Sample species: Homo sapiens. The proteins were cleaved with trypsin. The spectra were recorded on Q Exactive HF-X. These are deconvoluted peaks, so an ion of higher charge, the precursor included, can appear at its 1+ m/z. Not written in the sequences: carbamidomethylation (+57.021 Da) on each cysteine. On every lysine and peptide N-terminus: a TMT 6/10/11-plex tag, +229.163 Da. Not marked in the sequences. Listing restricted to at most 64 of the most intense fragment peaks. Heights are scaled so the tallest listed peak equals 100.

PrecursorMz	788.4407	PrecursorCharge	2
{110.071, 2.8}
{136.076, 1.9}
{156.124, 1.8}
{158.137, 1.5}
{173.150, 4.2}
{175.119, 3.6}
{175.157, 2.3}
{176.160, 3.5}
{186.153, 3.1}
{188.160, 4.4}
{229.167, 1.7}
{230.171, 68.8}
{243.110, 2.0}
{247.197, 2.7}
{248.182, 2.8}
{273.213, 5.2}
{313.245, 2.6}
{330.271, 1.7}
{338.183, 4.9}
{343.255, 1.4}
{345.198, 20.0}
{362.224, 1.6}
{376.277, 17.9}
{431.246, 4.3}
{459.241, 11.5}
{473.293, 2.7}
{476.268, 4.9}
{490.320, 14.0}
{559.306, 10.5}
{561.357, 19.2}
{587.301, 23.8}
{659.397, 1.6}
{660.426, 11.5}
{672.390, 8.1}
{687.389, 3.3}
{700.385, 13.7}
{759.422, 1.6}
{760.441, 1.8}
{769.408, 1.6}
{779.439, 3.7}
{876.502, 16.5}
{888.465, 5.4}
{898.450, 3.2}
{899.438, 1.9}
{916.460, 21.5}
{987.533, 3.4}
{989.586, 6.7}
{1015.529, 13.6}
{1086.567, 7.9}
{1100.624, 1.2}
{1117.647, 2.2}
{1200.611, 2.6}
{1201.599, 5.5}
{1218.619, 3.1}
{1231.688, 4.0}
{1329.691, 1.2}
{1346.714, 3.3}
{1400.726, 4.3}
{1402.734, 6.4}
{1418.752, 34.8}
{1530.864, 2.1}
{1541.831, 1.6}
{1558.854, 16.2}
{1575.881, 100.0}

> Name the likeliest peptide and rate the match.
#1 DNQLSEVANK (0.99)

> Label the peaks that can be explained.
230.171 cleaved tag; 243.110 internal NQ; 345.198 b1; 376.277 y1; 431.246 a2; 459.241 b2; 473.293 y2-NH3; 490.320 y2; 559.306 a3; 561.357 y3; 587.301 b3; 660.426 y4; 672.390 a4; 700.385 b4; 769.408 b5-H2O; 779.439 p-H2O++; 876.502 y6; 888.465 a6; 898.450 b6-H2O; 899.438 b6-NH3; 916.460 b6; 987.533 a7; 989.586 y7; 1015.529 b7; 1086.567 b8; 1100.624 y8-NH3; 1117.647 y8; 1200.611 b9; 1231.688 y9; 1575.881 p

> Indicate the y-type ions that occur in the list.
y1, y2, y3, y4, y6, y7, y8 and y9.

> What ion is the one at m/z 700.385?
The signal at m/z 700.385 is annotated b4: the first 4 residues (DNQL), charge 1+.

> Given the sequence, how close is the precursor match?
Calc. m/z 788.4408, error -0.1 ppm.